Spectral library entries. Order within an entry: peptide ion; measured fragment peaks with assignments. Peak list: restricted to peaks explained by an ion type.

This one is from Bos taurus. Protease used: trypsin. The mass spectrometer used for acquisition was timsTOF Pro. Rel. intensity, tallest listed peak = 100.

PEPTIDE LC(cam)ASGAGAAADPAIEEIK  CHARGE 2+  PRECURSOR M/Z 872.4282
471.198   21 b5-H2O
617.268   26 b7
688.302   100 b8
700.354   23 y15++
799.444   45 y7
815.897   67 y17++
914.471   22 y8
945.408   21 b11
985.515   41 y9
1056.544   30 y10
1184.609   68 y12
1226.564   21 b14
1312.657   35 y14
1399.709   21 y15
Match probability: 99%

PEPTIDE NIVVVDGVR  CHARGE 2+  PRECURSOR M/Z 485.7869
327.201   11 b3
331.208   18 y3
528.272   3 y5-NH3
545.301   34 y5
644.370   67 y6
725.431   3 y7-H2O
743.437   100 y7
Match probability: 99%